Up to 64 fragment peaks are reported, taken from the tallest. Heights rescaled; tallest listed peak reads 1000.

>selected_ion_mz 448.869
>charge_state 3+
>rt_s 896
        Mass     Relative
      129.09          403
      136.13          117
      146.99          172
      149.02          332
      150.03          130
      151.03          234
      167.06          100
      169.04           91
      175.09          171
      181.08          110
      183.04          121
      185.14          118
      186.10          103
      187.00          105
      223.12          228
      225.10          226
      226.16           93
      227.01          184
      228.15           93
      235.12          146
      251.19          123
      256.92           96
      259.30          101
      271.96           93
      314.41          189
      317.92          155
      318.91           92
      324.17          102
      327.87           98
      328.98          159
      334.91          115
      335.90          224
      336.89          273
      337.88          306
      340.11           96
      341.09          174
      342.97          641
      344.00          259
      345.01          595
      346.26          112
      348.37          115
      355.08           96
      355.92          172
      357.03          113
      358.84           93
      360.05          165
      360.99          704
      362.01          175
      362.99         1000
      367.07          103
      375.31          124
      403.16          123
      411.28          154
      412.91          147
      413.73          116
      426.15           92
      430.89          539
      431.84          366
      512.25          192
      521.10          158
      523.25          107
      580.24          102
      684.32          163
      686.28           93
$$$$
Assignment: IHLC[+57.0215]HYC[+57.0215]GER
P(correct): 0.99
Modifications: carbamidomethylation on C4 and carbamidomethylation on C7; Calculated monoisotopic mass: 1343.5863 Da; Share of listed intensity explained: 22%; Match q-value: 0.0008; From protein: Zinc finger and BTB domain-containing protein 25 (ZBTB25, P24278); Location: 237-246; Protein's organism: Homo sapiens; Observed mass: 1343.585 Da; Residues whose order the peaks leave open: I1-H2, L3-H5, G8-E9
Fragment matches: 136.13 imm(Y), 175.09 y1, 223.12 a2, 251.19 b2, 342.97 y5 2+, 360.99 y3, 362.01 y3 13C, 411.28 y6 2+ or y9 3+, 412.91 b6 2+, 521.10 y4, 684.32 y5

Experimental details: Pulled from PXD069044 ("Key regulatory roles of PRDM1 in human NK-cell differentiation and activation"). Origin (species): Homo sapiens. Biotinylated proteins were eluted from beads in SDS, reduced, alkylated and cleaned up by SP3, then digested with trypsin. Peptides were separated on a 120 min C18 nanoLC gradient and analysed on an Orbitrap Fusion Lumos. Recorded for this sample: material: primary NK cells; treatment: feeder cell co-culture; time: 28 days. enzyme=trypsin. Instrument used: Orbitrap Fusion Lumos. Fragmentation used: HCD. MS2 resolution: low (0.5 m/z tolerance).